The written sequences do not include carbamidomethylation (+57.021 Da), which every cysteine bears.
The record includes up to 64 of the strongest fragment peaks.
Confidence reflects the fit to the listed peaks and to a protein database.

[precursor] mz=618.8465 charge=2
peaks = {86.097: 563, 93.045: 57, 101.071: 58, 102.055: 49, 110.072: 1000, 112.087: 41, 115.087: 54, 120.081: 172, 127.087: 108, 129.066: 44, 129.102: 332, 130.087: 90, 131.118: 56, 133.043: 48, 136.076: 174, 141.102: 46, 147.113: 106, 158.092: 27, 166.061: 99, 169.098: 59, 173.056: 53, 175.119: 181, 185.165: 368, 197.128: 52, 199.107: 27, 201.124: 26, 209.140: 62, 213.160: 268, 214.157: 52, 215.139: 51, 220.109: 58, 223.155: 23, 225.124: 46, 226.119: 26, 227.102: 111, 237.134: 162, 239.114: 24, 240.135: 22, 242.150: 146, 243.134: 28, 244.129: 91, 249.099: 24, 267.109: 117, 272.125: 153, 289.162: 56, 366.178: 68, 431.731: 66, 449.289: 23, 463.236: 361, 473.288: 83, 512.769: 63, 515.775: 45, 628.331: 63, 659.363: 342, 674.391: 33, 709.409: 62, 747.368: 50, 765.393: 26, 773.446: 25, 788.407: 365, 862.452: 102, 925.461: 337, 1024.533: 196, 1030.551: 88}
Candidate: VIVHEWGQLR
Assignment confidence: 99%
Mods: none | Molecular formula: C57H89N17O14 | Calculated mass: 1235.6775 Da | Cleavages seen: 6 of 9 | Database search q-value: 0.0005
Fragment ions:
  86.10 imm(L/I)
  101.07 imm(Q)
  102.06 imm(E)
  110.07 imm(H)
  112.09 imm(R-NH3)
  158.09 y1-NH3
  175.12 y1
  185.17 a2
  209.14 internal-VH-CO
  213.16 b2
  214.16 internal-QL-CO
  237.13 internal-VH
  239.11 internal-HE-CO
  242.15 internal-QL
  249.10 internal-HE-H2O
  267.11 internal-HE
  366.18 internal-VHE
  449.29 b4
  463.24 y7++
  473.29 y4
  512.77 y8++
  659.36 y5
  788.41 y6
  925.46 y7
  1024.53 y8

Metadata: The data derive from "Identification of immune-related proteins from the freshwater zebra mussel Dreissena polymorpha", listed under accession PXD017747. Source organism: Dreissena polymorpha. Digest: trypsin. MS used: Q Exactive HF.